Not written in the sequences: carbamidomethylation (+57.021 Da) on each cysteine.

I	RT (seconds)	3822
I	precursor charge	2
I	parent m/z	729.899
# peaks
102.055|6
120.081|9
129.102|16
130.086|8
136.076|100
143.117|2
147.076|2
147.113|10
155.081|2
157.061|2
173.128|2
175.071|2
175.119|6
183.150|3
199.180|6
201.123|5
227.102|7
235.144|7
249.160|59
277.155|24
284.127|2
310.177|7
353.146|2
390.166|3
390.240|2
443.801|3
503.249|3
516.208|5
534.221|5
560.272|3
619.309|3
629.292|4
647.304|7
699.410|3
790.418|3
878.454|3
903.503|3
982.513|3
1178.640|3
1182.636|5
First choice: YLLSGPEYLIYK
Certainty: 0.99
PTMs: none; Molecular formula: C72H107N13O19; Matched intensity: 76%; Bonds covered: 6 of 11; Protein match: Carbohydrate kinase, FGGY family protein (FUT82_04330, A0A0B7GVZ8)
Ion assignments: 102.055 imm(E) | 129.102 y1-H2O+ | 130.086 y1-NH3+ | 136.076 imm(Y) | 147.113 y1+ | 155.081 int(GP) | 173.128 int(LS-CO) | 201.123 int(LS) | 227.102 int(PE) | 249.160 a2+ | 277.155 b2+ | 284.127 int(GPE) | 310.177 y2+ | 390.166 int(PEY) | 390.240 b3+ | 503.249 int(PEYL) | 699.410 y5+ | 982.513 y8+ | 1182.636 y10+

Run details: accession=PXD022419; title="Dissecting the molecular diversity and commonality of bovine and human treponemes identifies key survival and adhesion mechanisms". Conditions of this sample: material: cell pellet. The protein sample was treated with trypsin for digestion. Measured on Q Exactive.